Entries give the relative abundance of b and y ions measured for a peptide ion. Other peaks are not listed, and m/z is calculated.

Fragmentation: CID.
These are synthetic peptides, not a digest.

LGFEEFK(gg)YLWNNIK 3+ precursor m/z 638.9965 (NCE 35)
```
1. m/z = 244.645 h = 5 assignment = y4++
2. m/z = 260.197 h = 5 assignment = y2
3. m/z = 318.181 h = 8 assignment = b3
4. m/z = 337.685 h = 3 assignment = y5++
5. m/z = 374.240 h = 4 assignment = y3
6. m/z = 394.227 h = 13 assignment = y6++
7. m/z = 447.224 h = 8 assignment = b4
8. m/z = 475.758 h = 9 assignment = y7++
9. m/z = 483.240 h = 6 assignment = b7++
10. m/z = 488.283 h = 21 assignment = y4
11. m/z = 564.772 h = 12 assignment = b8++
12. m/z = 576.266 h = 18 assignment = b5
13. m/z = 596.827 h = 20 assignment = y8++
14. m/z = 621.314 h = 58 assignment = b9++
15. m/z = 670.362 h = 12 assignment = y9++
16. m/z = 674.362 h = 100 assignment = y5
17. m/z = 714.353 h = 9 assignment = b10++
18. m/z = 723.335 h = 30 assignment = b6
19. m/z = 734.883 h = 13 assignment = y10++
20. m/z = 771.375 h = 6 assignment = b11++
21. m/z = 787.446 h = 30 assignment = y6
22. m/z = 799.404 h = 16 assignment = y11++
23. m/z = 828.396 h = 2 assignment = b12++
24. m/z = 872.938 h = 39 assignment = y12++
25. m/z = 884.938 h = 8 assignment = b13++
26. m/z = 901.449 h = 43 assignment = y13++
27. m/z = 950.509 h = 15 assignment = y7
28. m/z = 965.473 h = 9 assignment = b7
29. m/z = 1128.536 h = 10 assignment = b8
30. m/z = 1192.647 h = 1 assignment = y8
31. m/z = 1241.620 h = 2 assignment = b9
```

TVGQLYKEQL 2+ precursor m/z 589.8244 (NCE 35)
```
1. m/z = 201.123 h = 17 assignment = b2
2. m/z = 258.145 h = 3 assignment = b3
3. m/z = 260.160 h = 7 assignment = y2
4. m/z = 386.203 h = 15 assignment = b4
5. m/z = 389.203 h = 5 assignment = y3
6. m/z = 460.248 h = 11 assignment = b8++
7. m/z = 461.256 h = 3 assignment = y7++
8. m/z = 489.766 h = 26 assignment = y8++
9. m/z = 499.287 h = 30 assignment = b5
10. m/z = 517.298 h = 29 assignment = y4
11. m/z = 524.277 h = 100 assignment = b9++
12. m/z = 539.301 h = 6 assignment = y9++
13. m/z = 662.351 h = 31 assignment = b6
14. m/z = 680.361 h = 56 assignment = y5
15. m/z = 790.446 h = 15 assignment = b7
16. m/z = 793.445 h = 31 assignment = y6
17. m/z = 919.488 h = 28 assignment = b8
18. m/z = 921.504 h = 5 assignment = y7
19. m/z = 978.525 h = 79 assignment = y8
20. m/z = 1047.547 h = 11 assignment = b9
```

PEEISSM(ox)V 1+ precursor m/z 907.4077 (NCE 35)
```
1. m/z = 265.122 h = 5 assignment = y2
2. m/z = 352.154 h = 6 assignment = y3
3. m/z = 356.145 h = 64 assignment = b3
4. m/z = 439.186 h = 18 assignment = y4
5. m/z = 469.229 h = 100 assignment = b4
6. m/z = 552.270 h = 31 assignment = y5
7. m/z = 556.261 h = 50 assignment = b5
8. m/z = 643.293 h = 28 assignment = b6
9. m/z = 681.312 h = 17 assignment = y6
10. m/z = 790.329 h = 60 assignment = b7
11. m/z = 810.355 h = 3 assignment = y7
```

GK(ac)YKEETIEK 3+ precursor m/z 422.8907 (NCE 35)
```
1. m/z = 147.113 h = 2 assignment = y1
2. m/z = 228.134 h = 16 assignment = b2
3. m/z = 245.647 h = 2 assignment = y4++
4. m/z = 260.150 h = 3 assignment = b4++
5. m/z = 276.155 h = 3 assignment = y2
6. m/z = 324.671 h = 4 assignment = b5++
7. m/z = 389.239 h = 13 assignment = y3
8. m/z = 391.198 h = 4 assignment = b3
9. m/z = 438.737 h = 4 assignment = y7++
10. m/z = 439.716 h = 3 assignment = b7++
11. m/z = 490.287 h = 12 assignment = y4
12. m/z = 519.293 h = 1 assignment = b4
13. m/z = 520.269 h = 100 assignment = y8++
14. m/z = 560.780 h = 2 assignment = b9++
15. m/z = 619.330 h = 5 assignment = y5
16. m/z = 648.335 h = 2 assignment = b5
17. m/z = 748.372 h = 5 assignment = y6
18. m/z = 777.378 h = 2 assignment = b6
19. m/z = 878.425 h = 1 assignment = b7
```

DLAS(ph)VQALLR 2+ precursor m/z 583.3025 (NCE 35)
```
1. m/z = 175.119 h = 15 assignment = y1
2. m/z = 229.118 h = 16 assignment = b2
3. m/z = 288.203 h = 52 assignment = y2
4. m/z = 300.155 h = 13 assignment = b3
5. m/z = 350.229 h = 2 assignment = y6++
6. m/z = 401.287 h = 35 assignment = y3
7. m/z = 433.728 h = 5 assignment = y7++
8. m/z = 467.154 h = 3 assignment = b4
9. m/z = 469.247 h = 34 assignment = y8++
10. m/z = 472.324 h = 61 assignment = y4
11. m/z = 525.789 h = 40 assignment = y9++
12. m/z = 566.222 h = 37 assignment = b5
13. m/z = 600.383 h = 100 assignment = y5
14. m/z = 694.281 h = 15 assignment = b6
15. m/z = 699.451 h = 20 assignment = y6
16. m/z = 765.318 h = 9 assignment = b7
17. m/z = 866.450 h = 36 assignment = y7
18. m/z = 878.402 h = 9 assignment = b8
19. m/z = 937.487 h = 33 assignment = y8
20. m/z = 991.486 h = 9 assignment = b9
```

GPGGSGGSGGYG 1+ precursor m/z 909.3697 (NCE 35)
```
1. m/z = 356.156 h = 8 assignment = b5
2. m/z = 413.178 h = 12 assignment = b6
3. m/z = 440.178 h = 8 assignment = y5
4. m/z = 470.199 h = 12 assignment = b7
5. m/z = 497.199 h = 12 assignment = y6
6. m/z = 554.221 h = 42 assignment = y7
7. m/z = 557.231 h = 15 assignment = b8
8. m/z = 614.253 h = 12 assignment = b9
9. m/z = 641.253 h = 31 assignment = y8
10. m/z = 671.274 h = 23 assignment = b10
11. m/z = 698.274 h = 38 assignment = y9
12. m/z = 755.295 h = 62 assignment = y10
13. m/z = 834.338 h = 100 assignment = b11
14. m/z = 852.348 h = 38 assignment = y11
```

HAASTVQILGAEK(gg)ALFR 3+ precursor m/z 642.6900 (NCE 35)
```
1. m/z = 209.103 h = 10 assignment = b2
2. m/z = 280.140 h = 4 assignment = b3
3. m/z = 284.148 h = 10 assignment = b6++
4. m/z = 322.187 h = 51 assignment = y2
5. m/z = 348.177 h = 15 assignment = b7++
6. m/z = 367.172 h = 2 assignment = b4
7. m/z = 374.727 h = 9 assignment = y5++
8. m/z = 404.719 h = 46 assignment = b8++
9. m/z = 435.271 h = 31 assignment = y3
10. m/z = 439.248 h = 6 assignment = y6++
11. m/z = 461.261 h = 26 assignment = b9++
12. m/z = 468.220 h = 13 assignment = b5
13. m/z = 474.767 h = 19 assignment = y7++
14. m/z = 489.772 h = 27 assignment = b10++
15. m/z = 503.277 h = 35 assignment = y8++
16. m/z = 506.309 h = 42 assignment = y4
17. m/z = 525.291 h = 8 assignment = b11++
18. m/z = 559.819 h = 44 assignment = y9++
19. m/z = 567.289 h = 25 assignment = b6
20. m/z = 589.812 h = 6 assignment = b12++
21. m/z = 616.362 h = 12 assignment = y10++
22. m/z = 680.391 h = 4 assignment = y11++
23. m/z = 695.347 h = 84 assignment = b7
24. m/z = 710.881 h = 6 assignment = b13++
25. m/z = 729.925 h = 3 assignment = y12++
26. m/z = 746.399 h = 9 assignment = b14++
27. m/z = 748.446 h = 30 assignment = y5
28. m/z = 780.449 h = 6 assignment = y13++
29. m/z = 802.941 h = 29 assignment = b15++
30. m/z = 808.431 h = 90 assignment = b8
31. m/z = 823.965 h = 9 assignment = y14++
32. m/z = 859.483 h = 44 assignment = y15++
33. m/z = 876.476 h = 18 assignment = b16++
34. m/z = 877.489 h = 35 assignment = y6
35. m/z = 895.002 h = 11 assignment = y16++
36. m/z = 921.515 h = 51 assignment = b9
37. m/z = 948.526 h = 23 assignment = y7
38. m/z = 978.537 h = 10 assignment = b10
39. m/z = 1005.548 h = 100 assignment = y8
40. m/z = 1049.574 h = 15 assignment = b11
41. m/z = 1118.632 h = 25 assignment = y9
42. m/z = 1178.616 h = 9 assignment = b12
43. m/z = 1231.716 h = 4 assignment = y10
```

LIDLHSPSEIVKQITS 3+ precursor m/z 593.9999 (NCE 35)
```
1. m/z = 207.098 h = 5 assignment = y2
2. m/z = 227.175 h = 3 assignment = b2
3. m/z = 338.205 h = 2 assignment = y6++
4. m/z = 342.202 h = 1 assignment = b3
5. m/z = 394.747 h = 3 assignment = y7++
6. m/z = 432.235 h = 8 assignment = b8++
7. m/z = 496.756 h = 9 assignment = b9++
8. m/z = 553.298 h = 38 assignment = b10++
9. m/z = 576.335 h = 15 assignment = y5
10. m/z = 602.832 h = 8 assignment = b11++
11. m/z = 663.357 h = 1 assignment = y12++
12. m/z = 666.880 h = 2 assignment = b12++
13. m/z = 675.404 h = 17 assignment = y6
14. m/z = 719.899 h = 2 assignment = y13++
15. m/z = 730.909 h = 11 assignment = b13++
16. m/z = 776.430 h = 2 assignment = b7
17. m/z = 777.412 h = 28 assignment = y14++
18. m/z = 787.451 h = 100 assignment = b14++
19. m/z = 788.488 h = 22 assignment = y7
20. m/z = 837.975 h = 72 assignment = b15++
21. m/z = 863.462 h = 2 assignment = b8
22. m/z = 917.530 h = 2 assignment = y8
23. m/z = 992.505 h = 8 assignment = b9
24. m/z = 1105.589 h = 3 assignment = b10
25. m/z = 1204.657 h = 5 assignment = b11
```

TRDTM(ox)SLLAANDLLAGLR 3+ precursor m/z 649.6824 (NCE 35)
```
1. m/z = 288.203 h = 12 assignment = y2
2. m/z = 345.224 h = 85 assignment = y3
3. m/z = 354.653 h = 2 assignment = b6++
4. m/z = 379.232 h = 3 assignment = y7++
5. m/z = 411.195 h = 6 assignment = b7++
6. m/z = 416.262 h = 93 assignment = y4
7. m/z = 436.253 h = 3 assignment = y8++
8. m/z = 467.737 h = 27 assignment = b8++
9. m/z = 471.772 h = 13 assignment = y9++
10. m/z = 474.231 h = 3 assignment = b4
11. m/z = 503.255 h = 62 assignment = b9++
12. m/z = 507.291 h = 7 assignment = y10++
13. m/z = 529.346 h = 68 assignment = y5
14. m/z = 538.774 h = 40 assignment = b10++
15. m/z = 563.833 h = 15 assignment = y11++
16. m/z = 595.795 h = 16 assignment = b11++
17. m/z = 620.375 h = 4 assignment = y12++
18. m/z = 621.266 h = 14 assignment = b5
19. m/z = 642.430 h = 27 assignment = y6
20. m/z = 708.298 h = 4 assignment = b6
21. m/z = 709.851 h = 45 assignment = b13++
22. m/z = 737.408 h = 3 assignment = y14++
23. m/z = 757.457 h = 63 assignment = y7
24. m/z = 766.393 h = 73 assignment = b14++
25. m/z = 787.932 h = 7 assignment = y15++
26. m/z = 801.911 h = 100 assignment = b15++
27. m/z = 821.382 h = 26 assignment = b7
28. m/z = 830.422 h = 34 assignment = b16++
29. m/z = 871.500 h = 50 assignment = y8
30. m/z = 886.964 h = 62 assignment = b17++
31. m/z = 934.466 h = 22 assignment = b8
32. m/z = 942.537 h = 35 assignment = y9
33. m/z = 1005.503 h = 11 assignment = b9
34. m/z = 1013.574 h = 23 assignment = y10
35. m/z = 1076.541 h = 5 assignment = b10
36. m/z = 1126.658 h = 6 assignment = y11
```

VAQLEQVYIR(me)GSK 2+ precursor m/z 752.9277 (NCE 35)
```
1. m/z = 234.145 h = 2 assignment = y2
2. m/z = 291.166 h = 10 assignment = y3
3. m/z = 299.171 h = 22 assignment = b3
4. m/z = 369.219 h = 6 assignment = y6++
5. m/z = 412.255 h = 20 assignment = b4
6. m/z = 418.753 h = 5 assignment = y7++
7. m/z = 461.283 h = 31 assignment = y4
8. m/z = 482.782 h = 12 assignment = y8++
9. m/z = 541.298 h = 29 assignment = b5
10. m/z = 547.304 h = 9 assignment = y9++
11. m/z = 574.367 h = 35 assignment = y5
12. m/z = 603.846 h = 43 assignment = y10++
13. m/z = 636.359 h = 10 assignment = b11++
14. m/z = 667.875 h = 64 assignment = y11++
15. m/z = 669.357 h = 14 assignment = b6
16. m/z = 679.875 h = 24 assignment = b12++
17. m/z = 703.394 h = 58 assignment = y12++
18. m/z = 737.430 h = 100 assignment = y6
19. m/z = 768.425 h = 16 assignment = b7
20. m/z = 836.499 h = 43 assignment = y7
21. m/z = 931.488 h = 19 assignment = b8
22. m/z = 964.557 h = 91 assignment = y8
23. m/z = 1044.572 h = 14 assignment = b9
24. m/z = 1093.600 h = 78 assignment = y9
25. m/z = 1206.684 h = 29 assignment = y10
26. m/z = 1214.689 h = 23 assignment = b10
27. m/z = 1271.711 h = 8 assignment = b11
28. m/z = 1334.743 h = 7 assignment = y11
29. m/z = 1358.743 h = 16 assignment = b12
30. m/z = 1405.780 h = 2 assignment = y12
```

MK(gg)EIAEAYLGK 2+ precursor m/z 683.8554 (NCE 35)
```
1. m/z = 204.134 h = 5 assignment = y2
2. m/z = 317.218 h = 14 assignment = y3
3. m/z = 374.186 h = 24 assignment = b2
4. m/z = 480.282 h = 17 assignment = y4
5. m/z = 503.228 h = 30 assignment = b3
6. m/z = 525.750 h = 1 assignment = b8++
7. m/z = 551.319 h = 21 assignment = y5
8. m/z = 610.803 h = 2 assignment = b10++
9. m/z = 616.312 h = 21 assignment = b4
10. m/z = 618.335 h = 31 assignment = y10++
11. m/z = 751.398 h = 55 assignment = y7
12. m/z = 816.392 h = 11 assignment = b6
13. m/z = 864.483 h = 44 assignment = y8
14. m/z = 887.429 h = 10 assignment = b7
15. m/z = 993.525 h = 100 assignment = y9
16. m/z = 1050.492 h = 15 assignment = b8
17. m/z = 1163.577 h = 19 assignment = b9
18. m/z = 1220.598 h = 5 assignment = b10
19. m/z = 1235.663 h = 3 assignment = y10
```

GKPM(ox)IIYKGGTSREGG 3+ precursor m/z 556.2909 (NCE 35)
```
1. m/z = 186.124 h = 7 assignment = b2
2. m/z = 424.715 h = 4 assignment = y9++
3. m/z = 474.273 h = 2 assignment = b8++
4. m/z = 502.784 h = 4 assignment = b9++
5. m/z = 505.237 h = 2 assignment = y5
6. m/z = 506.246 h = 5 assignment = y10++
7. m/z = 531.294 h = 4 assignment = b10++
8. m/z = 543.296 h = 1 assignment = b5
9. m/z = 606.284 h = 2 assignment = y6
10. m/z = 619.330 h = 5 assignment = y12++
11. m/z = 656.380 h = 3 assignment = b6
12. m/z = 663.306 h = 5 assignment = y7
13. m/z = 692.848 h = 4 assignment = y13++
14. m/z = 720.327 h = 24 assignment = y8
15. m/z = 741.375 h = 100 assignment = y14++
16. m/z = 819.443 h = 7 assignment = b7
17. m/z = 848.422 h = 2 assignment = y9
18. m/z = 947.538 h = 2 assignment = b8
19. m/z = 1011.485 h = 2 assignment = y10
```

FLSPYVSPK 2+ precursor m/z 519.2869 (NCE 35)
```
1. m/z = 244.166 h = 1 assignment = y2
2. m/z = 261.160 h = 29 assignment = b2
3. m/z = 331.198 h = 5 assignment = y3
4. m/z = 345.695 h = 2 assignment = y6++
5. m/z = 348.192 h = 15 assignment = b3
6. m/z = 389.211 h = 10 assignment = y7++
7. m/z = 430.266 h = 2 assignment = y4
8. m/z = 593.329 h = 2 assignment = y5
9. m/z = 690.382 h = 32 assignment = y6
10. m/z = 707.376 h = 3 assignment = b6
11. m/z = 777.414 h = 100 assignment = y7
12. m/z = 890.498 h = 2 assignment = y8
13. m/z = 891.461 h = 1 assignment = b8
```